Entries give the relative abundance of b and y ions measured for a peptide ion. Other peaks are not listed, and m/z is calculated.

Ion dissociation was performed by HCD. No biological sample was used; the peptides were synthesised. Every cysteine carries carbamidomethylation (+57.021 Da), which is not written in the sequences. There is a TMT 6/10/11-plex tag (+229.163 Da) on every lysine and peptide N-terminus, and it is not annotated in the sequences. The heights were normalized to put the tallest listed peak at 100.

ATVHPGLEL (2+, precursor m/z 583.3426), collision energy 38
501.323 100 <b(3)>,
638.382 80 <b(4)>,
396.732 68 <b(6)++>,
319.695 44 <b(4)++>,
402.255 36 <b(2)>,
528.303 32 <y(5)>,
453.274 17 <b(7)++>,
517.795 17 <b(8)++>,
368.221 11 <b(5)++>,
301.207 8 <b(1)>,
261.145 5 <y(2)>,
792.457 2 <b(6)>,
132.102 1 <y(1)>,
431.250 1 <y(4)>,
665.362 1 <y(6)>

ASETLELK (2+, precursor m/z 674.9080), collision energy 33
376.276 100 <y(1)>,
301.207 86 <b(1)>,
489.360 78 <y(2)>,
517.282 51 <b(3)>,
860.456 46 <b(6)>,
388.239 33 <b(2)>,
1048.609 26 <y(7)>,
618.402 25 <y(3)>,
618.330 24 <b(4)>,
832.534 23 <y(5)>,
973.540 19 <b(7)>,
731.414 16 <b(5)>,
731.486 11 <y(4)>,
961.577 8 <y(6)>

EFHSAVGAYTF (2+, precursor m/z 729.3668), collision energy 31
479.253 100 <b(7)++>,
514.772 66 <b(8)++>,
401.208 46 <b(5)++>,
450.742 26 <b(6)++>,
801.409 22 <b(5)>,
1028.536 22 <b(8)>,
267.134 17 <y(2)>,
900.478 16 <b(6)>,
643.340 15 <b(3)>,
730.372 15 <b(4)>,
957.499 15 <b(7)>,
646.827 12 <b(10)++>,
596.303 11 <b(9)++>,
166.086 6 <y(1)>,
506.281 6 <b(2)>,
1191.600 5 <b(9)>,
359.213 3 <b(1)>,
430.197 2 <y(3)>

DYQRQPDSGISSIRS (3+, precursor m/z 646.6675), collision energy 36
566.783 100 <b(7)++>,
806.437 55 <y(8)>,
396.714 43 <b(4)++>,
797.403 28 <y(14)++>,
345.197 26 <b(1)>,
638.810 22 <b(9)++>,
1018.516 22 <y(10)>,
782.384 21 <b(12)++>,
636.319 20 <b(3)>,
719.405 20 <y(7)>,
549.299 16 <y(5)>,
738.868 16 <b(11)++>,
460.743 15 <b(5)++>,
508.260 14 <b(2)>,
695.352 13 <b(10)++>,
462.267 7 <y(4)>,
509.762 6 <y(10)++>,
610.299 6 <b(8)++>,
662.383 6 <y(6)>,
838.926 6 <b(13)++>,
921.464 6 <y(9)>,
461.235 5 <y(9)++>,
509.269 5 <b(6)++>,
792.420 4 <b(4)>,
1146.575 4 <y(11)>,
262.151 3 <y(2)>,
375.235 3 <y(3)>,
651.842 3 <y(12)++>,
106.050 2 <y(1)>,
715.871 2 <y(13)++>

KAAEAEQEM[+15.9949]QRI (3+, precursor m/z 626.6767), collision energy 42
529.816 100 <b(6)++>,
429.776 96 <b(4)++>,
593.845 84 <b(7)++>,
658.367 64 <b(8)++>,
465.295 47 <b(5)++>,
365.255 41 <b(3)++>,
329.736 34 <b(2)++>,
294.218 30 <b(1)++>,
416.262 25 <y(3)>,
858.545 11 <b(4)>,
288.203 9 <y(2)>,
929.582 9 <b(5)>,
1058.625 9 <b(6)>,
587.428 7 <b(1)>,
563.297 5 <y(4)>,
729.502 5 <b(3)>,
132.102 4 <y(1)>,
1186.683 4 <b(7)>

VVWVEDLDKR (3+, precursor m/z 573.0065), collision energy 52
329.239 100 <b(1)>,
428.307 75 <b(2)>,
175.119 57 <y(1)>,
266.692 54 <y(2)++>,
614.386 24 <b(3)>,
532.377 22 <y(2)>,
380.748 4 <y(4)++>,
713.455 4 <b(4)>,
760.488 3 <y(4)>,
957.524 2 <b(6)>,
1103.626 2 <y(7)>,
324.206 1 <y(3)++>,
842.497 1 <b(5)>,
875.515 1 <y(5)>,
1004.557 1 <y(6)>

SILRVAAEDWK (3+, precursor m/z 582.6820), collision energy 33
592.845 100 <b(9)++>,
562.355 54 <y(2)>,
535.332 17 <b(8)++>,
376.276 14 <y(1)>,
677.382 13 <y(3)>,
350.239 9 <b(4)++>,
806.425 6 <y(4)>,
877.462 5 <y(5)>,
430.286 4 <b(2)>,
435.292 4 <b(6)++>,
543.370 4 <b(3)>,
715.422 4 <y(10)++>,
317.202 3 <b(1)>,
948.499 3 <y(6)>,
1047.567 3 <y(7)>,
281.681 2 <y(2)++>,
399.774 2 <b(5)++>,
470.811 2 <b(7)++>,
685.885 2 <b(10)++>

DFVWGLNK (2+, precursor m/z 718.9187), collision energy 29
591.334 100 <b(3)>,
846.503 99 <y(5)>,
660.424 70 <y(4)>,
777.413 45 <b(4)>,
345.197 44 <b(1)>,
492.266 42 <b(2)>,
1092.640 38 <y(7)>,
490.319 29 <y(2)>,
945.572 27 <y(6)>,
376.276 21 <y(1)>,
947.519 20 <b(6)>,
834.435 17 <b(5)>,
1061.562 13 <b(7)>,
603.403 11 <y(3)>

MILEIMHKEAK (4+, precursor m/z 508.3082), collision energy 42
716.421 100 <b(4)>,
467.310 77 <y(4)++>,
535.840 77 <y(5)++>,
474.295 68 <b(2)>,
587.379 56 <b(3)>,
601.360 44 <y(6)++>,
361.211 42 <b(1)>,
576.355 35 <y(3)>,
447.313 31 <y(2)>,
829.505 24 <b(5)>,
376.276 23 <y(1)>,
357.562 17 <y(5)+++>,
657.902 10 <y(7)++>,
960.546 7 <b(6)>,
722.423 6 <y(8)++>,
401.242 4 <y(6)+++>,
528.640 2 <b(9)+++>,
933.613 2 <y(4)>,
778.965 1 <y(9)++>

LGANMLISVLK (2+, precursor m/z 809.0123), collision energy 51
585.356 100 <b(4)>,
400.276 41 <b(2)>,
716.396 38 <b(5)>,
343.254 33 <b(1)>,
471.313 32 <b(3)>,
376.276 25 <y(1)>,
829.480 17 <b(6)>,
489.360 13 <y(2)>,
675.460 5 <y(4)>,
588.428 4 <y(3)>,
942.564 3 <b(7)>,
1029.596 1 <b(8)>

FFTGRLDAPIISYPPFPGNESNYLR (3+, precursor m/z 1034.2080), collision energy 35
695.841 100 <y(12)++>,
1390.675 99 <y(12)>,
774.443 84 <b(12)++>,
1049.501 82 <y(9)>,
1293.622 74 <y(11)>,
533.798 72 <b(7)++>,
674.385 47 <b(10)++>,
730.927 45 <b(11)++>,
525.254 27 <y(9)++>,
855.974 27 <b(13)++>,
617.843 25 <b(9)++>,
1066.588 25 <b(7)>,
652.341 17 <y(5)>,
175.119 16 <y(1)>,
1196.569 16 <y(10)>,
952.448 14 <y(8)>,
569.316 13 <b(8)++>,
1710.942 12 <b(13)>,
1547.878 11 <b(12)>,
1347.762 10 <b(10)>,
1640.770 10 <y(14)>,
377.239 9 <b(1)>,
598.788 8 <y(10)++>,
904.501 8 <b(14)++>,
1137.625 8 <b(8)>,
647.315 6 <y(11)++>,
895.427 6 <y(7)>,
1553.738 6 <y(13)>,
419.742 5 <b(5)++>,
781.384 5 <y(6)>,
1026.561 5 <b(16)++>,
1460.846 5 <b(11)>,
524.307 4 <b(2)>,
288.203 3 <y(2)>,
451.266 3 <y(3)>,
625.355 3 <b(3)>,
565.309 2 <y(4)>